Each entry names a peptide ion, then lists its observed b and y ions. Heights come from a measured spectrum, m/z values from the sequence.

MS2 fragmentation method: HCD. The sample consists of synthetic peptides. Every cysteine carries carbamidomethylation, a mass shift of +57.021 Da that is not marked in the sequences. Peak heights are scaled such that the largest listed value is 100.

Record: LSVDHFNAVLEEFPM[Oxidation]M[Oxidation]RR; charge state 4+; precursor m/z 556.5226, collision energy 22
peak_mz 201.123 | y 19 | assignment b2
peak_mz 361.675 | y 2 | assignment y5++
peak_mz 407.198 | y 4 | assignment b7++
peak_mz 414.199 | y 14 | assignment y9+++
peak_mz 435.210 | y 6 | assignment y6++
peak_mz 442.717 | y 13 | assignment b8++
peak_mz 447.221 | y 2 | assignment y10+++
peak_mz 478.255 | y 16 | assignment y3
peak_mz 492.251 | y 16 | assignment b9++
peak_mz 499.731 | y 10 | assignment y7++
peak_mz 548.793 | y 5 | assignment b10++
peak_mz 552.278 | y 40 | assignment b5
peak_mz 564.252 | y 38 | assignment y8++
peak_mz 603.624 | y 3 | assignment y14+++
peak_mz 620.794 | y 100 | assignment y9++
peak_mz 641.966 | y 7 | assignment y15+++
peak_mz 670.328 | y 14 | assignment y10++
peak_mz 674.989 | y 56 | assignment y16+++
peak_mz 699.346 | y 2 | assignment b6
peak_mz 704.000 | y 78 | assignment y17+++
peak_mz 705.847 | y 3 | assignment y11++
peak_mz 762.869 | y 3 | assignment y12++
peak_mz 836.403 | y 2 | assignment y13++
peak_mz 884.426 | y 22 | assignment b8
peak_mz 983.495 | y 9 | assignment b9

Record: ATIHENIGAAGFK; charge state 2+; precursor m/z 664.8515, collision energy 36
peak_mz 147.113 | y 55 | assignment y1
peak_mz 173.092 | y 17 | assignment b2
peak_mz 294.181 | y 29 | assignment y2
peak_mz 351.203 | y 42 | assignment y3
peak_mz 418.717 | y 5 | assignment b8++
peak_mz 422.240 | y 38 | assignment y4
peak_mz 423.235 | y 28 | assignment b4
peak_mz 454.235 | y 2 | assignment b9++
peak_mz 493.277 | y 12 | assignment y5
peak_mz 522.267 | y 100 | assignment y10++
peak_mz 550.298 | y 51 | assignment y6
peak_mz 552.278 | y 21 | assignment b5
peak_mz 578.809 | y 9 | assignment y11++
peak_mz 629.333 | y 3 | assignment y12++
peak_mz 663.382 | y 20 | assignment y7
peak_mz 666.321 | y 25 | assignment b6
peak_mz 777.425 | y 48 | assignment y8
peak_mz 779.405 | y 14 | assignment b7
peak_mz 836.426 | y 18 | assignment b8
peak_mz 906.468 | y 64 | assignment y9
peak_mz 907.463 | y 33 | assignment b9
peak_mz 978.500 | y 6 | assignment b10
peak_mz 1035.522 | y 11 | assignment b11
peak_mz 1043.527 | y 36 | assignment y10
peak_mz 1156.611 | y 5 | assignment y11

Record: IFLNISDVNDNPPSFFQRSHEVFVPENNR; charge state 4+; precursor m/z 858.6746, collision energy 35
peak_mz 175.119 | y 70 | assignment y1
peak_mz 261.160 | y 100 | assignment b2
peak_mz 289.162 | y 17 | assignment y2
peak_mz 403.205 | y 23 | assignment y3
peak_mz 488.287 | y 19 | assignment b4
peak_mz 629.300 | y 83 | assignment y5
peak_mz 728.369 | y 13 | assignment y6
peak_mz 729.696 | y 12 | assignment y18+++
peak_mz 742.374 | y 9 | assignment y12++
peak_mz 875.437 | y 32 | assignment y7
peak_mz 953.471 | y 18 | assignment y15++
peak_mz 974.505 | y 23 | assignment y8
peak_mz 996.987 | y 14 | assignment y16++
peak_mz 1045.514 | y 68 | assignment y17++
peak_mz 1086.526 | y 14 | assignment b28+++
peak_mz 1094.040 | y 61 | assignment y18++
peak_mz 1151.062 | y 12 | assignment y19++

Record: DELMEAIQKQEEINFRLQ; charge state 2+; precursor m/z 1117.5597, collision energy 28
peak_mz 147.076 | y 14 | assignment y1
peak_mz 245.077 | y 30 | assignment b2
peak_mz 260.160 | y 7 | assignment y2
peak_mz 358.161 | y 77 | assignment b3
peak_mz 416.262 | y 19 | assignment y3
peak_mz 489.201 | y 33 | assignment b4
peak_mz 563.330 | y 22 | assignment y4
peak_mz 618.244 | y 38 | assignment b5
peak_mz 652.852 | y 6 | assignment y10++
peak_mz 677.373 | y 62 | assignment y5
peak_mz 689.281 | y 100 | assignment b6
peak_mz 716.881 | y 11 | assignment y11++
peak_mz 773.423 | y 29 | assignment y12++
peak_mz 790.457 | y 31 | assignment y6
peak_mz 802.365 | y 41 | assignment b7
peak_mz 808.941 | y 67 | assignment y13++
peak_mz 873.463 | y 34 | assignment y14++
peak_mz 919.500 | y 39 | assignment y7
peak_mz 930.424 | y 14 | assignment b8
peak_mz 938.983 | y 42 | assignment y15++
peak_mz 987.983 | y 46 | assignment b16++
peak_mz 995.525 | y 56 | assignment y16++
peak_mz 1044.525 | y 48 | assignment b17++
peak_mz 1048.542 | y 50 | assignment y8
peak_mz 1058.519 | y 7 | assignment b9
peak_mz 1060.046 | y 53 | assignment y17++
peak_mz 1176.601 | y 87 | assignment y9
peak_mz 1186.577 | y 20 | assignment b10
peak_mz 1304.696 | y 56 | assignment y10
peak_mz 1315.620 | y 11 | assignment b11
peak_mz 1432.754 | y 52 | assignment y11
peak_mz 1444.662 | y 6 | assignment b12
peak_mz 1545.838 | y 13 | assignment y12

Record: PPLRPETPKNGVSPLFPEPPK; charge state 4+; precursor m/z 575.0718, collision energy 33
peak_mz 147.113 | y 15 | assignment y1
peak_mz 171.113 | y 8 | assignment y3++
peak_mz 244.166 | y 14 | assignment y2
peak_mz 284.160 | y 21 | assignment y5++
peak_mz 341.218 | y 100 | assignment y3
peak_mz 357.695 | y 4 | assignment y6++
peak_mz 458.589 | y 4 | assignment b13+++
peak_mz 462.763 | y 13 | assignment y8++
peak_mz 470.261 | y 4 | assignment y4
peak_mz 490.940 | y 15 | assignment b14+++
peak_mz 506.279 | y 5 | assignment y9++
peak_mz 508.798 | y 6 | assignment b9++
peak_mz 528.635 | y 11 | assignment b15+++
peak_mz 565.819 | y 6 | assignment b10++
peak_mz 567.314 | y 51 | assignment y5
peak_mz 577.658 | y 4 | assignment b16+++
peak_mz 594.330 | y 10 | assignment b11++
peak_mz 643.864 | y 9 | assignment b12++
peak_mz 687.380 | y 22 | assignment b13++
peak_mz 690.393 | y 4 | assignment b6
peak_mz 705.393 | y 4 | assignment y13++
peak_mz 714.382 | y 31 | assignment y6
peak_mz 734.076 | y 6 | assignment y20+++
peak_mz 735.907 | y 3 | assignment b14++
peak_mz 791.441 | y 5 | assignment b7
peak_mz 792.449 | y 24 | assignment b15++
peak_mz 827.466 | y 9 | assignment y7
peak_mz 865.983 | y 5 | assignment b16++
peak_mz 924.519 | y 19 | assignment y8
peak_mz 1011.551 | y 11 | assignment y9

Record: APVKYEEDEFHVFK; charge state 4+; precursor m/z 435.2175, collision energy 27
peak_mz 147.113 | y 13 | assignment y1
peak_mz 169.097 | y 8 | assignment b2
peak_mz 197.128 | y 11 | assignment y3++
peak_mz 265.658 | y 9 | assignment y4++
peak_mz 268.166 | y 2 | assignment b3
peak_mz 294.181 | y 21 | assignment y2
peak_mz 339.192 | y 22 | assignment y5++
peak_mz 393.250 | y 17 | assignment y3
peak_mz 403.713 | y 5 | assignment y6++
peak_mz 449.207 | y 2 | assignment b11+++
peak_mz 461.227 | y 9 | assignment y7++
peak_mz 466.722 | y 1 | assignment b8++
peak_mz 482.230 | y 2 | assignment b12+++
peak_mz 490.902 | y 23 | assignment y11+++
peak_mz 523.924 | y 41 | assignment y12+++
peak_mz 525.748 | y 7 | assignment y8++
peak_mz 530.309 | y 14 | assignment y4
peak_mz 556.275 | y 100 | assignment y13+++
peak_mz 590.269 | y 6 | assignment y9++
peak_mz 671.801 | y 32 | assignment y10++
peak_mz 673.307 | y 4 | assignment b11++
peak_mz 677.377 | y 8 | assignment y5
peak_mz 735.849 | y 31 | assignment y11++
peak_mz 785.383 | y 8 | assignment y12++
peak_mz 806.420 | y 5 | assignment y6
peak_mz 817.409 | y 1 | assignment b7
peak_mz 921.446 | y 6 | assignment y7
peak_mz 932.436 | y 1 | assignment b8
peak_mz 1050.489 | y 7 | assignment y8
peak_mz 1061.479 | y 1 | assignment b9
peak_mz 1179.532 | y 4 | assignment y9
peak_mz 1342.595 | y 3 | assignment y10

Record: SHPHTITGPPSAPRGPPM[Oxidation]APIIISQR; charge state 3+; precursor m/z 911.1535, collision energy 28
peak_mz 175.119 | y 13 | assignment y1
peak_mz 225.098 | y 100 | assignment b2
peak_mz 322.151 | y 16 | assignment b3
peak_mz 390.210 | y 7 | assignment y3
peak_mz 459.210 | y 19 | assignment b4
peak_mz 560.258 | y 13 | assignment b5
peak_mz 673.342 | y 9 | assignment b6
peak_mz 774.389 | y 9 | assignment b7
peak_mz 810.456 | y 13 | assignment y15++
peak_mz 951.025 | y 39 | assignment y18++
peak_mz 979.536 | y 40 | assignment y19++
peak_mz 1030.059 | y 50 | assignment y20++
peak_mz 1086.602 | y 28 | assignment y21++
peak_mz 1137.125 | y 39 | assignment y22++
peak_mz 1205.655 | y 9 | assignment y23++
peak_mz 1254.181 | y 15 | assignment y24++

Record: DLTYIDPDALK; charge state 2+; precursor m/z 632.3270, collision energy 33
peak_mz 147.113 | y 100 | assignment y1
peak_mz 229.118 | y 68 | assignment b2
peak_mz 260.197 | y 47 | assignment y2
peak_mz 330.166 | y 31 | assignment b3
peak_mz 543.314 | y 62 | assignment y5
peak_mz 658.341 | y 26 | assignment y6
peak_mz 934.488 | y 49 | assignment y8
peak_mz 1035.536 | y 35 | assignment y9

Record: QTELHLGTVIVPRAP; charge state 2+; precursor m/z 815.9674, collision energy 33
peak_mz 116.071 | y 7 | assignment y1
peak_mz 187.108 | y 4 | assignment y2
peak_mz 230.114 | y 8 | assignment b2
peak_mz 359.156 | y 10 | assignment b3
peak_mz 440.262 | y 47 | assignment y4
peak_mz 472.240 | y 6 | assignment b4
peak_mz 539.330 | y 20 | assignment y5
peak_mz 580.351 | y 21 | assignment y11++
peak_mz 609.299 | y 15 | assignment b5
peak_mz 636.893 | y 4 | assignment y12++
peak_mz 652.414 | y 17 | assignment y6
peak_mz 722.383 | y 12 | assignment b6
peak_mz 722.917 | y 3 | assignment b13++
peak_mz 751.482 | y 8 | assignment y7
peak_mz 751.938 | y 4 | assignment y14++
peak_mz 758.436 | y 3 | assignment b14++
peak_mz 852.530 | y 13 | assignment y8
peak_mz 909.552 | y 100 | assignment y9
peak_mz 1022.636 | y 60 | assignment y10
peak_mz 1092.605 | y 4 | assignment b10
peak_mz 1159.695 | y 30 | assignment y11
peak_mz 1191.673 | y 3 | assignment b11
peak_mz 1272.779 | y 6 | assignment y12
peak_mz 1401.821 | y 4 | assignment y13

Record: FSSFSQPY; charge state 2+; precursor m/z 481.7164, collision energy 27
peak_mz 182.081 | y 5 | assignment y1
peak_mz 235.108 | y 9 | assignment b2
peak_mz 279.134 | y 100 | assignment y2
peak_mz 684.299 | y 9 | assignment b6